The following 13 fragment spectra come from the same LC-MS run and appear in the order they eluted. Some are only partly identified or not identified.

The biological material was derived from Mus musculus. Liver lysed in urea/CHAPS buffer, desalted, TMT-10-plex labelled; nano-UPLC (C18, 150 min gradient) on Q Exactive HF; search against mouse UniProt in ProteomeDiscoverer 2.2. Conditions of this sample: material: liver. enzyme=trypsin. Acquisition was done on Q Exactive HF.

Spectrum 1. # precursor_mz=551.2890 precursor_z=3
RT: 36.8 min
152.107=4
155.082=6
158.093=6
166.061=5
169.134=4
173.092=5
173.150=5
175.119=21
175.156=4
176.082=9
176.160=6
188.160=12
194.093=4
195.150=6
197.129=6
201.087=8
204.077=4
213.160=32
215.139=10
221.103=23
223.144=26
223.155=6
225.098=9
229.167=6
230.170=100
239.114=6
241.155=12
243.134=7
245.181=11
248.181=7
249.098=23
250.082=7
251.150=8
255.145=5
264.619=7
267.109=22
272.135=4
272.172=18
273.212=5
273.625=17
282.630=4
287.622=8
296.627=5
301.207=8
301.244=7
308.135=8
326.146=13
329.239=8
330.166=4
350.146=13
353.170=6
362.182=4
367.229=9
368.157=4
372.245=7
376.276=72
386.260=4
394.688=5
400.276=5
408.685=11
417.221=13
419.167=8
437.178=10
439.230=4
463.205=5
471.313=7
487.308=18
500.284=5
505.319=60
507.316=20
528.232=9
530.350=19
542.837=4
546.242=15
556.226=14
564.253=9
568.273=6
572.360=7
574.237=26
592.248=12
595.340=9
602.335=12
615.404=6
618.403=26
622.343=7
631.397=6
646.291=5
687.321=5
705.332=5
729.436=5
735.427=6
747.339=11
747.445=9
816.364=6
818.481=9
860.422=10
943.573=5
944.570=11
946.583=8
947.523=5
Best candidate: EHTSHLEAELEK(+229.16) (very high, 99%)
Modifications: a TMT 6/10/11-plex tag on K12; Intensity explained: 45%; Bond coverage: 9 of 11
Assignments: 376.276 y1+ +K(+229.16), 505.319 y2+ +E, 618.403 y3+ +L, 747.445 y4+ +E, 818.481 y5+ +A, 947.523 y6+ +E, 267.109 b2+ +EH, 368.157 b3+ +T, 592.248 b5+ +SH, 296.627 b5++, 705.332 b6+ +L, 353.170 b6++, 487.308 y2-H2O+, 729.436 y4-H2O+, 249.098 b2-H2O+, 350.146 b3-H2O+, 437.178 b4-H2O+, 574.237 b5-H2O+, 287.622 b5-H2O++, 687.321 b6-H2O+, 816.364 b7-H2O+, 408.685 b7-H2O++, 239.114 a2+, 564.253 a5+, 308.135 internal HTS-H2O, 326.146 internal HTS, 439.230 internal TSHL, 463.205 internal HTSH, 230.170 cleaved tag

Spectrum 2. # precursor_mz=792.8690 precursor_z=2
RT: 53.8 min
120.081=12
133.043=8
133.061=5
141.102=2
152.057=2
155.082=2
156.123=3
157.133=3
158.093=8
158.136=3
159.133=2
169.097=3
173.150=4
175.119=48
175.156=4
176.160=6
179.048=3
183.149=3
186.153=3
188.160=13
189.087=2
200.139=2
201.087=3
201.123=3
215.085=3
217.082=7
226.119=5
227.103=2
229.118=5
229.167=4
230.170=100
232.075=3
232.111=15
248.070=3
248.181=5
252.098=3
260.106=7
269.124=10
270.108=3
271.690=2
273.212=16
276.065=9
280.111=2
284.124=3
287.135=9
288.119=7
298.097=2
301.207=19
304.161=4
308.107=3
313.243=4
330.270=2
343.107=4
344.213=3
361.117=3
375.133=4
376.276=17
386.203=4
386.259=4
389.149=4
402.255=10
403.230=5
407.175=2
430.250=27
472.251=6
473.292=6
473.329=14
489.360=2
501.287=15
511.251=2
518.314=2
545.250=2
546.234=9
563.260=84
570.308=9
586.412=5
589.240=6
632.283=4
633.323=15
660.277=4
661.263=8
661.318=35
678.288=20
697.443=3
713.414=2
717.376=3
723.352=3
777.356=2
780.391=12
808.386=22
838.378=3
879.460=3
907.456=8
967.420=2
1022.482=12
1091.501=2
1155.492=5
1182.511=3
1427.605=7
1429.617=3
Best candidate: (+229.16)-AEAC(+57.02)FVN(+0.98)C(+57.02)VER (very high, 99%)
Modifications: a TMT 6/10/11-plex tag on the N-terminus, carbamidomethylation on C4, deamidation on N7 and carbamidomethylation on C8; Intensity explained: 72%; Bond coverage: 10 of 10
Assignments: 175.119 y1+ +R, 304.161 y2+ +E, 403.230 y3+ +V, 563.260 y4+ +C(+57.02), 678.288 y5+ +N(+0.98), 777.356 y6+ +V, 1155.492 y9+ +AC(+57.02)F, 301.207 b1+ +(+229.16)-A, 430.250 b2+ +E, 501.287 b3+ +A, 661.318 b4+ +C(+57.02), 808.386 b5+ +F, 907.456 b6+ +V, 1022.482 b7+ +N(+0.98), 1182.511 b8+ +C(+57.02), 158.093 y1-NH3+, 287.135 y2-NH3+, 386.203 y3-NH3+, 545.250 y4-H2O+, 546.234 y4-NH3+, 660.277 y5-H2O+, 661.263 y5-NH3+, 273.212 a1+, 402.255 a2+, 473.292 a3+, 633.323 a4+, 780.391 a5+, 879.460 a6+, 201.087 internal EA, 201.123 internal VE-CO, 229.118 internal VE, 232.075 internal AC(+57.02), 232.111 internal C(+57.02)V-CO, 248.070 internal N(+0.98)C(+57.02)-CO, 260.106 internal C(+57.02)V, 276.065 internal N(+0.98)C(+57.02), 280.111 internal C(+57.02)F-CO, 308.107 internal C(+57.02)F, 343.107 internal EAC(+57.02)-H2O, 361.117 internal EAC(+57.02), 375.133 internal VN(+0.98)C(+57.02), 389.149 internal C(+57.02)VE, 407.175 internal C(+57.02)FV, 120.081 immonium F, 133.043 immonium C(cam), 230.170 cleaved tag

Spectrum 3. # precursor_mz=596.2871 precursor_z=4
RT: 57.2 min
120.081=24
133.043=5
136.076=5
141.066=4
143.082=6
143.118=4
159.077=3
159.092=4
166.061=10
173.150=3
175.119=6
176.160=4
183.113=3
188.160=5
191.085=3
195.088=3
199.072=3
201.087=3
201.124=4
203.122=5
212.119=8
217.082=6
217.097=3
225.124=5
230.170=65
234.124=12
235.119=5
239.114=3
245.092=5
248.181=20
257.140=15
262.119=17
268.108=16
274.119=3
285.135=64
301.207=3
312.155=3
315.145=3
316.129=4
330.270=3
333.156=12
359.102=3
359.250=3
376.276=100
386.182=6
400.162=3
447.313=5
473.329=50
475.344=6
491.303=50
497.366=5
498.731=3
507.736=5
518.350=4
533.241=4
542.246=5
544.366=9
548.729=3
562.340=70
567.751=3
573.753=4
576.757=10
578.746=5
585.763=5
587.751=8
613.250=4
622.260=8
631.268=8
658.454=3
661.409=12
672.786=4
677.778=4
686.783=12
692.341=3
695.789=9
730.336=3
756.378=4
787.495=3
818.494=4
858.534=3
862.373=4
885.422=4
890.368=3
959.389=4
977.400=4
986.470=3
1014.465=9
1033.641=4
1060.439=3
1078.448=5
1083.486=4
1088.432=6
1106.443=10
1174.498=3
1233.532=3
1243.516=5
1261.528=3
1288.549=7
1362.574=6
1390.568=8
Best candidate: FHTVRDEEC(+57.02)SELSMVADK(+229.16) (very high, 99%)
Modifications: carbamidomethylation on C9 and a TMT 6/10/11-plex tag on K18; Intensity explained: 59%; Bond coverage: 12 of 17
Assignments: 376.276 y1+ +K(+229.16), 491.303 y2+ +D, 562.340 y3+ +A, 661.409 y4+ +V, 285.135 b2+ +FH, 386.182 b3+ +T, 756.378 b6+ +VRD, 885.422 b7+ +E, 1014.465 b8+ +E, 507.736 b8++, 1174.498 b9+ +C(+57.02), 587.751 b9++, 1261.528 b10+ +S, 631.268 b10++, 1390.568 b11+ +E, 695.789 b11++, 359.250 y1-NH3+, 234.124 b4-H2O++, 498.731 b8-H2O++, 578.746 b9-H2O++, 1243.516 b10-H2O+, 622.260 b10-H2O++, 686.783 b11-H2O++, 257.140 a2+, 986.470 a8+, 1233.532 a10+, 1362.574 a11+, 183.113 internal TV-H2O, 199.072 internal SE-H2O, 201.124 internal TV, 217.082 internal SE, 239.114 internal HT, 120.081 immonium F, 133.043 immonium C(cam), 230.170 cleaved tag

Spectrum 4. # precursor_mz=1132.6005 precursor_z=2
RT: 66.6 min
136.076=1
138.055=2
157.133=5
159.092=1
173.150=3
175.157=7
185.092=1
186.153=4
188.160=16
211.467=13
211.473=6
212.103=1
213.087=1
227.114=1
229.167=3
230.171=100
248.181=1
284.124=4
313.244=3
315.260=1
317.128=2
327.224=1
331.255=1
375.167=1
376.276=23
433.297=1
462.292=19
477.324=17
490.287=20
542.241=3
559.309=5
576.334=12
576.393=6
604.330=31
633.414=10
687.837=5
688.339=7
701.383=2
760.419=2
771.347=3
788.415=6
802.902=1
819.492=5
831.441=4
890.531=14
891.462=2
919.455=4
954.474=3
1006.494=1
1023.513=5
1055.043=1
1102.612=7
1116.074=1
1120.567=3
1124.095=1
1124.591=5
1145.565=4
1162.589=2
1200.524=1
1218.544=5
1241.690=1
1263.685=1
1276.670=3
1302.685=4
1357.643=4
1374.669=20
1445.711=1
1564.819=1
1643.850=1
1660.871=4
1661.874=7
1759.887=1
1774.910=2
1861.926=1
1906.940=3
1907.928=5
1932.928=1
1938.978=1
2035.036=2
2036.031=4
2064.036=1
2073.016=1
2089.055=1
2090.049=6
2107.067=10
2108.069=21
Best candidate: (+229.16)-PYNPSMSRPDAWGVTK(+229.16) (very high, 99%)
Modifications: a TMT 6/10/11-plex tag on the N-terminus and a TMT 6/10/11-plex tag on K16; Intensity explained: 66%; Bond coverage: 14 of 15
Assignments: 376.276 y1+ +K(+229.16), 477.324 y2+ +T, 576.393 y3+ +V, 633.414 y4+ +G, 819.492 y5+ +W, 890.531 y6+ +A, 1102.612 y8+ +PD, 1660.871 y13+, 1774.910 y14+ +N, 327.224 b1+ +(+229.16)-P, 490.287 b2+ +Y, 604.330 b3+ +N, 701.383 b4+ +P, 788.415 b5+ +S, 919.455 b6+ +M, 1006.494 b7+ +S, 1162.589 b8+ +R, 1374.669 b10+ +PD, 687.837 b10++, 1445.711 b11+ +A, 1241.690 y9-NH3+, 1643.850 y13-NH3+, 1145.565 b8-NH3+, 1357.643 b10-NH3+, 462.292 a2+, 576.334 a3+, 760.419 a5+, 891.462 a6+, 1124.095 p-NH3++, 185.092 internal PS, 212.103 internal NP, 213.087 internal PD, 284.124 internal PDA, 375.167 internal YNP, 136.076 immonium Y, 159.092 immonium W, 230.171 cleaved tag, 688.339 b10++ M+1, 1661.874 y13+ M+1

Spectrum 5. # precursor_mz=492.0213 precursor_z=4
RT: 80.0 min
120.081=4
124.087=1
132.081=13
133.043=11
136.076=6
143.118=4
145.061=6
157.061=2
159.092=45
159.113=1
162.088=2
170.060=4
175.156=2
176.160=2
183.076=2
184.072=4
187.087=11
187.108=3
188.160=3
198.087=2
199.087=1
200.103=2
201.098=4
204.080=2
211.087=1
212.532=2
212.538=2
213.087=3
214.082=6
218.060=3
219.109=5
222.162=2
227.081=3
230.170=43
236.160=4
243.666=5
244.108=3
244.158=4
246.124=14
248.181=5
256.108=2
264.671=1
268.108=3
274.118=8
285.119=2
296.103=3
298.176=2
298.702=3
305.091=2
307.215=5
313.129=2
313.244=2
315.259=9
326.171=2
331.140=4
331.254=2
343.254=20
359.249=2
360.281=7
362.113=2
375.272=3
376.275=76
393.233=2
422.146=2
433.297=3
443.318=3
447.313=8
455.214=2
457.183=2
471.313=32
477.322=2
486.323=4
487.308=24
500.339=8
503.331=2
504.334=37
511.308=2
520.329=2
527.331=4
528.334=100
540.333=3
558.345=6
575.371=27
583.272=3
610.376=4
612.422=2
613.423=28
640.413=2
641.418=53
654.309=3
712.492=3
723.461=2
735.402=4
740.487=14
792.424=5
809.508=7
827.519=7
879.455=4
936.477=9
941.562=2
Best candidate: unidentified

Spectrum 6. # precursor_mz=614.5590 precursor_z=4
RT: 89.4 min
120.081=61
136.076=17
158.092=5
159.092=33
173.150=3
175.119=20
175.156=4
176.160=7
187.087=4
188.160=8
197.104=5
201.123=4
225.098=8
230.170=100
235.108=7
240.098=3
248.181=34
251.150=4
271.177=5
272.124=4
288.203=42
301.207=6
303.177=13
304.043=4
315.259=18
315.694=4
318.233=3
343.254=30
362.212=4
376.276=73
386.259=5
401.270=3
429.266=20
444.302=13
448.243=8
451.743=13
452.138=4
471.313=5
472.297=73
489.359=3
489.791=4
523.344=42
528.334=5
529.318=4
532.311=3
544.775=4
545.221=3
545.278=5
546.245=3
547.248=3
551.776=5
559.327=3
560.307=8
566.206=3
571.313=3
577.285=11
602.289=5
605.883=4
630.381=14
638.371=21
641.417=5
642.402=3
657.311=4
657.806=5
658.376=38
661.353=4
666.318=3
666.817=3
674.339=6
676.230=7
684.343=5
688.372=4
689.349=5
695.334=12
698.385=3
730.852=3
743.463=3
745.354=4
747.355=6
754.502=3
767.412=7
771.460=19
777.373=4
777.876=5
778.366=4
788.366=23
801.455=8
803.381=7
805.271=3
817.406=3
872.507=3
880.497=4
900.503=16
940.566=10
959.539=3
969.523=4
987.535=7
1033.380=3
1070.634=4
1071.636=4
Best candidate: (+229.16)-IEWLESHQDADIEDFK(+229.16) with a sodium ion in place of a proton (+21.982 Da) (unlocalised) (high, 90%)
Assignments: 376.276 y1+ +K(+229.16), 523.344 y2+ +F, 638.371 y3+ +D, 767.412 y4+ +E, 880.497 y5+ +I, 602.289 y8++ +D(+21.98)AD, 666.318 y9++ +Q, 778.366 y11++ +SH, 343.254 b1+ +(+229.16)-I, 472.297 b2+ +E, 658.376 b3+ +W, 771.460 b4+ +L, 900.503 b5+ +E, 987.535 b6+ +S, 695.334 b9++ +HQD(+21.98), 730.852 b10++ +A, 788.366 b11++ +D, 657.311 y9-H2O++, 657.806 y9-NH3++, 969.523 b6-H2O+, 315.259 a1+, 444.302 a2+, 630.381 a3+, 743.463 a4+, 872.507 a5+, 959.539 a6+, 197.104 internal SH-CO, 225.098 internal SH, 452.138 internal QD(+21.98)AD, 120.081 immonium F, 159.092 immonium W, 230.170 cleaved tag, 666.817 y9++ M+1

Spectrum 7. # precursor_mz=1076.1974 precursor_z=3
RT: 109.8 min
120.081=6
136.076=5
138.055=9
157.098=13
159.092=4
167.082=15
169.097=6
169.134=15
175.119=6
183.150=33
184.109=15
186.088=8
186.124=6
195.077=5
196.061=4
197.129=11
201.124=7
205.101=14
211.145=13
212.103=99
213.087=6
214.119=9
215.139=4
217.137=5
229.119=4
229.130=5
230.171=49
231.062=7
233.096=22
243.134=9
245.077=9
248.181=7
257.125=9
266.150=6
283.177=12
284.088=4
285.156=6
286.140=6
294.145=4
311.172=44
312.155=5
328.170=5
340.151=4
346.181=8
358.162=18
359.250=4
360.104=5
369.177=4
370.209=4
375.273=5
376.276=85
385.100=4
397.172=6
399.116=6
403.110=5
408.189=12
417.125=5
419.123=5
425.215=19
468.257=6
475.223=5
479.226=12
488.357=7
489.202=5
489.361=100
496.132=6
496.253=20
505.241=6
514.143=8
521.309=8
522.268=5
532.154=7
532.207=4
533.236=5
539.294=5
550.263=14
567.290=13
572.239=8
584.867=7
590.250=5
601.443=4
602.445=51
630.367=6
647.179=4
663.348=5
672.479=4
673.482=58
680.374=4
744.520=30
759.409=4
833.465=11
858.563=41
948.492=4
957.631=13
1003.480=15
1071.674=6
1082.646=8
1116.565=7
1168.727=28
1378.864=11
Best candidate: TMLEDLGMDDEGDDDPVPLPNVNAAILK(+229.16) (very high, 99%)
Modifications: a TMT 6/10/11-plex tag on K28; Intensity explained: 56%; Bond coverage: 14 of 27
Assignments: 376.276 y1+ +K(+229.16), 489.361 y2+ +L, 602.445 y3+ +I, 673.482 y4+ +A, 744.520 y5+ +A, 858.563 y6+ +N, 957.631 y7+ +V, 1071.674 y8+ +N, 1168.727 y9+ +P, 584.867 y9++, 1378.864 y11+ +PL, 233.096 b2+ +TM, 346.181 b3+ +L, 475.223 b4+ +E, 590.250 b5+ +D, 359.250 y1-NH3+, 328.170 b3-H2O+, 572.239 b5-H2O+, 205.101 a2+, 257.125 internal NAA, 285.156 internal VNA, 286.140 internal DLG, 311.172 internal PNV, 312.155 internal DPV, 340.151 internal LED-H2O, 358.162 internal LED, 360.104 internal DDE, 370.209 internal NAAI, 403.110 internal GDDD, 417.125 internal DDEG, 419.123 internal GMDD, 425.215 internal PNVN, 489.202 internal MLED, 496.253 internal PNVNA, 521.309 internal PLPNV, 567.290 internal PNVNAA, 230.171 cleaved tag

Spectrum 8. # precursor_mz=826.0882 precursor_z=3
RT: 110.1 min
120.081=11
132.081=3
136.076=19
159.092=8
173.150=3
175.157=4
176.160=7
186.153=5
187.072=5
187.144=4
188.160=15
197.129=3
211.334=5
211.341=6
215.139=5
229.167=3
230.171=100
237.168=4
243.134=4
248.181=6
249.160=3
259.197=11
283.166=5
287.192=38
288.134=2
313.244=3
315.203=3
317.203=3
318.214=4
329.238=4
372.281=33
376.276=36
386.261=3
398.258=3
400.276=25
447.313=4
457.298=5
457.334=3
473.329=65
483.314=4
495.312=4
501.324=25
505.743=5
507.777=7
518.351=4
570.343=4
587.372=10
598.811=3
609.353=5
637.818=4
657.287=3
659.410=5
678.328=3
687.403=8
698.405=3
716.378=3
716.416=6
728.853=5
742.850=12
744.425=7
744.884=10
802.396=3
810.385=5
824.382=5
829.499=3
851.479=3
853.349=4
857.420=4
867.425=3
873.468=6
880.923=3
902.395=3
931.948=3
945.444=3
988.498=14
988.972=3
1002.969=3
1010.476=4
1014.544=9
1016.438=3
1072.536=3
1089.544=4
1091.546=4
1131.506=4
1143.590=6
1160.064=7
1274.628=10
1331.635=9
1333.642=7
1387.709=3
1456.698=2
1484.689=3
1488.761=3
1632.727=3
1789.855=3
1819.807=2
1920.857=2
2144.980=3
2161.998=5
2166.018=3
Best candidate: (+229.16)-GITWGEDTLMEYLENPK(+229.16) with a sodium ion in place of a proton (+21.982 Da) (unlocalised) (high, 90%)
Assignments: 376.276 y1+ +K(+229.16), 473.329 y2+ +P, 237.168 y2++, 587.372 y3+ +N, 716.416 y4+ +E, 829.499 y5+ +L, 1143.590 y7+ +E(+21.98)Y, 1274.628 y8+ +M, 637.818 y8++, 1387.709 y9+ +L, 1488.761 y10+ +T, 744.884 y10++, 802.396 y11++ +D, 1789.855 y13+ +GE, 287.192 b1+ +(+229.16)-G, 400.276 b2+ +I, 501.324 b3+ +T, 687.403 b4+ +W, 744.425 b5+ +G, 873.468 b6+ +E, 988.498 b7+ +D, 1089.544 b8+ +T, 1484.689 b11+ +LME(+21.98), 570.343 y3-NH3+, 698.405 y4-H2O+, 483.314 b3-H2O+, 259.197 a1+, 372.281 a2+, 659.410 a4+, 1456.698 a11+, 187.072 internal GE, 187.144 internal IT-CO, 197.129 internal IT-H2O, 215.139 internal IT, 243.134 internal LE, 288.134 internal TW, 136.076 immonium Y, 159.092 immonium W, 230.171 cleaved tag

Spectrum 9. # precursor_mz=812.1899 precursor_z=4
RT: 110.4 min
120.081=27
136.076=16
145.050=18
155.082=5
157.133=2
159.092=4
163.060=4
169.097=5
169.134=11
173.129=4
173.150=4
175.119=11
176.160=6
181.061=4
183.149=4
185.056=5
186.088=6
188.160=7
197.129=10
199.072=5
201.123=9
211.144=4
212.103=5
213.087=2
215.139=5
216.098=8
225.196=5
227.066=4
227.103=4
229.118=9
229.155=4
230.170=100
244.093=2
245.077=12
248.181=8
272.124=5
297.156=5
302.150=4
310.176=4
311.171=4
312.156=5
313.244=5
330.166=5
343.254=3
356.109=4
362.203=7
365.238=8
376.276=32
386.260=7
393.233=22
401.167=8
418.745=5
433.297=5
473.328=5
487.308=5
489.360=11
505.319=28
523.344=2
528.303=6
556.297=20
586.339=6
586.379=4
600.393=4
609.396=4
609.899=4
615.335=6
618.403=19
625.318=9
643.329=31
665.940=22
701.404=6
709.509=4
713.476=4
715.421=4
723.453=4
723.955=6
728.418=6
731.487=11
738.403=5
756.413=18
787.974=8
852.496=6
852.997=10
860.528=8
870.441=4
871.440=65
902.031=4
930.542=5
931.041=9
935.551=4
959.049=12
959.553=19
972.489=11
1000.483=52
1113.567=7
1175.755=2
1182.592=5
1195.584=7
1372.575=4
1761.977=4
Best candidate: (+229.16)-YYSLDELSQGGVEEDLK(+229.16)ELLK(+229.16)E at M+1 (high, 90%) / (+229.16)-YYSLDELSQ(+0.98)GGVEEDLK(+229.16)ELLK(+229.16)E (very low, 10%)
The 1 Da shift has two readings: isotope or deamidation.
Modifications: a TMT 6/10/11-plex tag on the N-terminus, a TMT 6/10/11-plex tag on K17 and a TMT 6/10/11-plex tag on K21; Intensity explained: 66%; Bond coverage: 19 of 21
Assignments under the best match: 505.319 y2+ +K(+229.16)E, 618.403 y3+ +L, 731.487 y4+ +L, 860.528 y5+ +E, 609.396 y6++ +K(+229.16), 665.940 y7++ +L, 723.453 y8++ +D, 787.974 y9++ +E, 852.496 y10++ +E, 902.031 y11++ +V, 930.542 y12++ +G, 959.049 y13++ +G, 393.233 b1+ +(+229.16)-Y, 556.297 b2+ +Y, 643.329 b3+ +S, 756.413 b4+ +L, 871.440 b5+ +D, 1000.483 b6+ +E, 1113.567 b7+ +L, 487.308 y2-H2O+, 600.393 y3-H2O+, 713.476 y4-H2O+, 625.318 b3-H2O+, 738.403 b4-H2O+, 1182.592 b8-H2O+, 365.238 a1+, 528.303 a2+, 615.335 a3+, 728.418 a4+, 972.489 a6+, 173.129 internal SL-CO, 186.088 internal QG, 201.123 internal SL, 216.098 internal SQ, 227.066 internal DE-H2O, 229.118 internal LD, 245.077 internal DE, 312.156 internal ELS-H2O, 330.166 internal ELS, 586.379 internal DLK(+229.16), 715.421 internal EDLK(+229.16), 136.076 immonium Y, 230.170 cleaved tag, 609.899 y6++ M+1, 723.955 y8++ M+1, 852.997 y10++ M+1, 931.041 y12++ M+1, 959.553 y13++ M+1

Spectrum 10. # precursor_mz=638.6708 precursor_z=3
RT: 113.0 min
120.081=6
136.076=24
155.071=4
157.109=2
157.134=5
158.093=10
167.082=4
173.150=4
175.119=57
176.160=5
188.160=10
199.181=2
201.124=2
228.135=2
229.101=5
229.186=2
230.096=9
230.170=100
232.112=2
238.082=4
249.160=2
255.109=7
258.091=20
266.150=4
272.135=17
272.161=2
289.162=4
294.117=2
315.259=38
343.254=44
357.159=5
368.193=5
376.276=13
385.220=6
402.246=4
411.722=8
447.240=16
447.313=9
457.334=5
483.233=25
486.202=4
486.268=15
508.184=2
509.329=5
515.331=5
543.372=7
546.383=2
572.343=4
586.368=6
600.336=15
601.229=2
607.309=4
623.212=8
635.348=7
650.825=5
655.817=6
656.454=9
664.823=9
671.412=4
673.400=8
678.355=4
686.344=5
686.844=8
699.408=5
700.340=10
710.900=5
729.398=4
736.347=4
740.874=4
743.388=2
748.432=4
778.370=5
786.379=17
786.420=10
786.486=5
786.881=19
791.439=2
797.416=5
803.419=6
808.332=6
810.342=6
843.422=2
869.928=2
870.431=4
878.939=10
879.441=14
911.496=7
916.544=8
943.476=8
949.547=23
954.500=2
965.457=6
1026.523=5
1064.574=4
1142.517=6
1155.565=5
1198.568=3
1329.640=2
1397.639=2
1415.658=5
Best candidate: (+229.16)-LPC(+57.02)VEDYLSAILNR and a sodium ion in place of a proton (+21.982 Da), position not fixed by the fragments (high, 90%)
Assignments: 175.119 y1+ +R, 289.162 y2+ +N, 402.246 y3+ +L, 515.331 y4+ +I, 586.368 y5+ +A, 673.400 y6+ +S, 786.486 y7+ +L, 949.547 y8+ +Y, 1064.574 y9+ +D, 786.379 y13++, 343.254 b1+ +(+229.16)-L, 600.336 b3+ +PC(+57.02), 699.408 b4+ +V, 965.457 b6+ +E(+21.98)D, 157.109 y1-H2O+, 158.093 y1-NH3+, 272.135 y2-NH3+, 385.220 y3-NH3+, 1198.568 y10-NH3+, 315.259 a1+, 572.343 a3+, 671.412 a4+, 272.161 internal LSA, 357.159 internal PC(+57.02)V, 508.184 internal PC(+57.02)VE(+21.98), 623.212 internal PC(+57.02)VE(+21.98)D, 136.076 immonium Y, 230.170 cleaved tag, 786.881 y13++ M+1

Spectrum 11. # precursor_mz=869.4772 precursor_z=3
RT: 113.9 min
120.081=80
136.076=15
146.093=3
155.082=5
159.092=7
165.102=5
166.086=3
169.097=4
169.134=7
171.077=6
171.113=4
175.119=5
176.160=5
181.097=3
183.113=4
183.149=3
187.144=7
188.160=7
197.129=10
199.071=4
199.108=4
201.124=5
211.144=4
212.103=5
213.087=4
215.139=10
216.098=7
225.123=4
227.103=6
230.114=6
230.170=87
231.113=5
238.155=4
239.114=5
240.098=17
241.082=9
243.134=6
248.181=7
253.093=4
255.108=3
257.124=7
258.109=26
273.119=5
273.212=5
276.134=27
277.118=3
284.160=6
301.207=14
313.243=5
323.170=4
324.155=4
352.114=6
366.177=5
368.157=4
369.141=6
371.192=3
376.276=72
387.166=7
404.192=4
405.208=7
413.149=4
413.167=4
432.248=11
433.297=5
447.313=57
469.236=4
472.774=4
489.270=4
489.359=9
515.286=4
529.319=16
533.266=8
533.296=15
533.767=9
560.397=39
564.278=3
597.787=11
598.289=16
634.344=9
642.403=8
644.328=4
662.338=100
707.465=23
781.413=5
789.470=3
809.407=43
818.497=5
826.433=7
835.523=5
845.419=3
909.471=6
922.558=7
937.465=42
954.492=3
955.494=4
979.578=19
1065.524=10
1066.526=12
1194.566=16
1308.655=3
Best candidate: (+229.16)-AM(+15.99)TEFQQELSTLGSQFLAK(+229.16) at M+3 (moderate, 80%) / anything else (very low, 20%)
Assignments: 376.276 y1+ +K(+229.16), 447.313 y2+ +A, 560.397 y3+ +L, 707.465 y4+ +F, 835.523 y5+ +Q, 922.558 y6+ +S, 979.578 y7+ +G, 301.207 b1+ +(+229.16)-A, 818.497 y5-NH3+, 273.212 a1+, 255.108 internal GSQ-H2O, 273.119 internal GSQ, 371.192 internal QEL, 404.192 internal FQQ, 120.081 immonium F, 230.170 cleaved tag

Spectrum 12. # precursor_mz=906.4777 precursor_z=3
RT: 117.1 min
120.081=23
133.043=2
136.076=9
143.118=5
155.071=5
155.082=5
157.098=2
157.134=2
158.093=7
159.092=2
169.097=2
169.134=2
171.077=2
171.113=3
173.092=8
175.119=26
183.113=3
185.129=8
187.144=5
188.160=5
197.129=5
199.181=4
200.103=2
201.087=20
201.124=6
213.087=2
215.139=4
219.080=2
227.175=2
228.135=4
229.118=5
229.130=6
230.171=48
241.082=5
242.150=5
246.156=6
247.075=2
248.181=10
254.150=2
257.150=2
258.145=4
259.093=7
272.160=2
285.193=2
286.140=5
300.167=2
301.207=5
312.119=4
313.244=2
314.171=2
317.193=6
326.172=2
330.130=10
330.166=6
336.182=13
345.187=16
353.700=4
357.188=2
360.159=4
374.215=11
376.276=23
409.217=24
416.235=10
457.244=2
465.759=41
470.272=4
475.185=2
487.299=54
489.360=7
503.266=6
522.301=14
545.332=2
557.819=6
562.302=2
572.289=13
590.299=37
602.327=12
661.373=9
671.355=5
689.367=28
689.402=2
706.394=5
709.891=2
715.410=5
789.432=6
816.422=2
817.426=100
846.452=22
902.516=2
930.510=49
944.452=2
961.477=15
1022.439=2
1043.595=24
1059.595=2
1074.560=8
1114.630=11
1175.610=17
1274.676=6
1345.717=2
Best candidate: (+229.16)-ADSSVQLLAEEAVTLDMLDLGAAR (very high, 99%)
Modifications: a TMT 6/10/11-plex tag on the N-terminus; Intensity explained: 74%; Bond coverage: 22 of 23; Specificity: one end was not made by the enzyme
Assignments: 175.119 y1+ +R, 246.156 y2+ +A, 317.193 y3+ +A, 374.215 y4+ +G, 487.299 y5+ +L, 602.327 y6+ +D, 715.410 y7+ +L, 846.452 y8+ +M, 961.477 y9+ +D, 1074.560 y10+ +L, 1175.610 y11+ +T, 1274.676 y12+ +V, 1345.717 y13+ +A, 301.207 b1+ +(+229.16)-A, 416.235 b2+ +D, 503.266 b3+ +S, 590.299 b4+ +S, 689.367 b5+ +V, 817.426 b6+ +Q, 930.510 b7+ +L, 1043.595 b8+ +L, 1114.630 b9+ +A, 158.093 y1-NH3+, 229.130 y2-NH3+, 300.167 y3-NH3+, 357.188 y4-NH3+, 470.272 y5-NH3+, 944.452 y9-NH3+, 572.289 b4-H2O+, 671.355 b5-H2O+, 562.302 a4+, 661.373 a5+, 789.432 a6+, 902.516 a7+, 143.118 internal AV-CO, 157.134 internal LA-CO, 171.113 internal AV, 173.092 internal AE-CO, 183.113 internal VT-H2O, 185.129 internal LA, 187.144 internal TL-CO, 197.129 internal TL-H2O, 199.181 internal LL-CO, 200.103 internal GAA, 201.087 internal AE, 201.124 internal VT, 215.139 internal TL, 219.080 internal DM-CO, 227.175 internal LL, 228.135 internal VQ, 229.118 internal LD, 241.082 internal EE-H2O, 242.150 internal QL, 247.075 internal DM, 254.150 internal AVT-H2O, 259.093 internal EE, 272.160 internal AVT, 286.140 internal DLG, 312.119 internal AEE-H2O, 314.171 internal LAE, 330.130 internal AEE, 330.166 internal TLD, 360.159 internal LDM, 475.185 internal DMLD, 230.171 cleaved tag

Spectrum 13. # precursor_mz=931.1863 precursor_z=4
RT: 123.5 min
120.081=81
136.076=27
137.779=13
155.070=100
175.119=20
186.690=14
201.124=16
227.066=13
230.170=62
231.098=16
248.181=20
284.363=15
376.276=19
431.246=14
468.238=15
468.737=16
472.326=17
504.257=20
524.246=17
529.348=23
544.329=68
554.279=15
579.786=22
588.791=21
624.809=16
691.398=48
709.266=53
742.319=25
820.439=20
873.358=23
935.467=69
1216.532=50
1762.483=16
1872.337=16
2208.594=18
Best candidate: (+229.16)-SNLFEDATSALVTGQSYENM(+15.99)VTEIMSMGYER at M+3 (high, 85%) / anything else (very low, 15%)
Modifications: a TMT 6/10/11-plex tag on the N-terminus and oxidation on M20; Intensity explained: 55%; Bond coverage: 10 of 30
Assignments: 175.119 y1+ +R, 524.246 y4+ +GYE, 742.319 y6+ +SM, 873.358 y7+ +M, 1216.532 y10+ +TEI, 431.246 b2+ +(+229.16)-SN, 544.329 b3+ +L, 691.398 b4+ +F, 820.439 b5+ +E, 935.467 b6+ +D, 201.124 internal VT, 231.098 internal TE, 120.081 immonium F, 136.076 immonium Y, 230.170 cleaved tag